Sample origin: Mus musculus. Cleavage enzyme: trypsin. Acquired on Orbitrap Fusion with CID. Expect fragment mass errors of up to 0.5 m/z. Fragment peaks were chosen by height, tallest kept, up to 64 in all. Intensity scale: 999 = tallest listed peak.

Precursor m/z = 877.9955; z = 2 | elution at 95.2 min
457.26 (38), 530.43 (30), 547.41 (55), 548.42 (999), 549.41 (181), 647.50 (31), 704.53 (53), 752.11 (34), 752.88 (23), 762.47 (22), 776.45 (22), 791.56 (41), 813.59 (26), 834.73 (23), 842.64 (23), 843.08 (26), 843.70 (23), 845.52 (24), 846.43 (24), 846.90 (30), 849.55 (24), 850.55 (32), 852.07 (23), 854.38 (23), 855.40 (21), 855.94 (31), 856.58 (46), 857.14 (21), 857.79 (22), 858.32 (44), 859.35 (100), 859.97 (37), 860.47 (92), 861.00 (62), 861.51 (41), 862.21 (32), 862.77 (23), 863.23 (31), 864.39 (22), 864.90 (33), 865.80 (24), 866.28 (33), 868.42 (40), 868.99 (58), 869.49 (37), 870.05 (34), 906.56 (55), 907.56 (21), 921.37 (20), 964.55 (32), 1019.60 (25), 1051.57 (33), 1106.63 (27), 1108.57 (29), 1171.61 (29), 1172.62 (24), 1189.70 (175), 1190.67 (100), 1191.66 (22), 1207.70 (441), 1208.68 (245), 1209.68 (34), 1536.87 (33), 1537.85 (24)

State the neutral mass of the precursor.
It is 1753.976 Da, since (m/z − 1.00728) × 2 gives that value.

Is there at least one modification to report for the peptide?
Yes, the peptide carries an iTRAQ 8-plex tag on K14.

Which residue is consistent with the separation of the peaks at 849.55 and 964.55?
That is a gap of 115.00, so it matches aspartate (D) (residue mass 115.03).

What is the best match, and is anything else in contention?
- LIYATSSLDSGVPK(+304.21) (99%)

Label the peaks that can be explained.
530.43 y2-H2O
548.42 y2
549.41 y2+i
647.50 y3
704.53 y4
791.56 y5
849.55 b8
906.56 y6
907.56 y6+i
964.55 b9
1019.60 y7
1051.57 b10
1106.63 y8
1108.57 b11
1189.70 b12-H2O
1190.67 b12-H2O+i
1207.70 b12
1208.68 b12+i